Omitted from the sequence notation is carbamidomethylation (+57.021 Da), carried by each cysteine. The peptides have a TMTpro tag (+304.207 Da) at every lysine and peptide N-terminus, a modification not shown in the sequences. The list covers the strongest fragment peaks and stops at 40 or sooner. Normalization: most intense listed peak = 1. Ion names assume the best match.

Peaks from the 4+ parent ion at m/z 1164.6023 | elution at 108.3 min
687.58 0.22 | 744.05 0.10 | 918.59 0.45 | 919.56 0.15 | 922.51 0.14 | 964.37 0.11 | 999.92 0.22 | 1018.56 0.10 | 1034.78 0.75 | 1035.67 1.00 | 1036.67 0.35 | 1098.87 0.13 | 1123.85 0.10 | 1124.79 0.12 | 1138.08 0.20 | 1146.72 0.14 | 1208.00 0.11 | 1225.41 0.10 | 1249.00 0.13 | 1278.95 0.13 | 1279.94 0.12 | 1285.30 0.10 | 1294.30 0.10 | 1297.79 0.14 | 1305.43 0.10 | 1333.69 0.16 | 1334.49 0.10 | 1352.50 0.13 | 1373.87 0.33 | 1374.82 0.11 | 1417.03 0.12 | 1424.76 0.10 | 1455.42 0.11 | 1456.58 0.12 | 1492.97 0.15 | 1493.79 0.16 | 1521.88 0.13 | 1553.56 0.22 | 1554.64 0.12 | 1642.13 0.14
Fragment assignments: y5 = 918.59 | y10 = 1373.87 | y10^2 = 687.58 | y11^2 +I = 744.05 | y17^2 = 1034.78 | y22^2 = 1352.50 | y23^2 +E = 1417.03 | b5 = 922.51 | b6 +L = 1035.67 | b27^2 = 1642.13 | b6-17 = 1018.56 | y5 iso1 = 919.56 | b6 iso1 = 1036.67 | y10 iso1 = 1374.82
Top candidate: YNLNLLPGM[Oxidation]SEDGVEYDDLEPNSLAVIPGMGIPEQLK
Confidence: high, 90%
Not ruled out: none
Modifications: oxidation on M9
Precursor mass error: +2.5 ppm
Explained intensity: 54%
Cleavages seen: 8 of 36
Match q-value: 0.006
Protein's organism: Homo sapiens
Neutral mass: 4654.380 Da
Order not fixed by the main ion series: Y1-L5, P7-V14, Y16-E20, P21-V26, P28-I32, P33-K37

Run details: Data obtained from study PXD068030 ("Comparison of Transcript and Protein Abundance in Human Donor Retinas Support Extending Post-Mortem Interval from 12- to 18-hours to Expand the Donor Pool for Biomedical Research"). The biological source of the sample is Homo sapiens. Sample conditions: material: retina (macular punch inferior to fovea); mixed in multiplex: post-mortem interval 12 h and 18 h, 7 donors; fraction: high pH fraction 29% acetonitrile. The proteins had been digested by trypsin. Precursors were fragmented using CID; instrument: Orbitrap Eclipse. Low-resolution MS/MS; allow 0.5 m/z on fragment masses.